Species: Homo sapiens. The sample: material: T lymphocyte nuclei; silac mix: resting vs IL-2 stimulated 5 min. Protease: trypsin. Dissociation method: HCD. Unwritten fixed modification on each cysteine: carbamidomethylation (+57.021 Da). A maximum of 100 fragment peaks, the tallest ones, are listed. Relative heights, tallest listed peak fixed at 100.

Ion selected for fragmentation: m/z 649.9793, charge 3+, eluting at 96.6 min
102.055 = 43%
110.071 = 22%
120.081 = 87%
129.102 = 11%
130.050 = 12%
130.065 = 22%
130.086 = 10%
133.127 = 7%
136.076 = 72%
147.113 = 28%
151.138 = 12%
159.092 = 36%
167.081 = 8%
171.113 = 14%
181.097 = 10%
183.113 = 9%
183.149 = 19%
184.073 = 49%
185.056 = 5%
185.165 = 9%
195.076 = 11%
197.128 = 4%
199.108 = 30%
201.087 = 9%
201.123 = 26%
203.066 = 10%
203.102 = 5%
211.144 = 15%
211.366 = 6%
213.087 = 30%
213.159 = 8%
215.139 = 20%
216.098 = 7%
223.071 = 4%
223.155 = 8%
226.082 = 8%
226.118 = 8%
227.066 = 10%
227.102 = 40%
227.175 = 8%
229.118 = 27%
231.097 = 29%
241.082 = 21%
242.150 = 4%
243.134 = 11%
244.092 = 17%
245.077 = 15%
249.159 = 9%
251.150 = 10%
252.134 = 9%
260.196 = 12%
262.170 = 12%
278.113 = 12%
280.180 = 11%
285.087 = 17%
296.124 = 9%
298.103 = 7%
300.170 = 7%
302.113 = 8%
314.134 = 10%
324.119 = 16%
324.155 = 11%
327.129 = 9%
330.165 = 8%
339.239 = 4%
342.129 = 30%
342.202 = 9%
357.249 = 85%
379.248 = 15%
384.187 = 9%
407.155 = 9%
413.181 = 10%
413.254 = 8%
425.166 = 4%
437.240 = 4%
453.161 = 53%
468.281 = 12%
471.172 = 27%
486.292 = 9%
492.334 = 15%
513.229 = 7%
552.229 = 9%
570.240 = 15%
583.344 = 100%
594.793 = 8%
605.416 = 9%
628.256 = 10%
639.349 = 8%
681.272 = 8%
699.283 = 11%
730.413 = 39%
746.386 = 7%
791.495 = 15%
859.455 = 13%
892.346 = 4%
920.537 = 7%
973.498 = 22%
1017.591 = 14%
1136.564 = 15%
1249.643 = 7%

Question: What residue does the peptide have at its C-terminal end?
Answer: It is lysine (K).

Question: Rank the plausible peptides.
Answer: [-17.0265]-QETEVELYNEFPEPIK
Chance of being right: 99%

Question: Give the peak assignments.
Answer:
147.113  y1
260.196  y2
357.249  y3
486.292  y4
583.344  y5
730.413  y6
859.455  y7
973.498  y8
1136.564  y9
1249.643  y10
241.082  b2
342.129  b3
471.172  b4
570.240  b5
699.283  b6
129.102  y1-H2O
130.086  y1-NH3
339.239  y3-H2O
468.281  y4-H2O
223.071  b2-H2O
324.119  b3-H2O
453.161  b4-H2O
552.229  b5-H2O
681.272  b6-H2O
213.087  a2
314.134  a3
183.149  internal PI-CO
199.108  internal PE-CO
201.123  internal EV-CO
203.102  internal ET-CO
211.144  internal PI
215.139  internal EL-CO
216.098  internal NE-CO
226.082  internal NE-H2O
227.102  internal PE
229.118  internal EV
231.097  internal ET
243.134  internal EL
244.092  internal NE
278.113  internal YN
324.155  internal PEP
330.165  internal TEV
342.202  internal VEL
407.155  internal YNE
437.240  internal PEPI
102.055  Imm-E
120.081  Imm-F
136.076  Imm-Y

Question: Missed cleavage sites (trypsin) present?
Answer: Zero missed sites.

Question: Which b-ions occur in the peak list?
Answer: b2, b3, b4, b5 and b6.

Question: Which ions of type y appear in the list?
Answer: y1, y2, y3, y4, y5, y6, y7, y8, y9 and y10.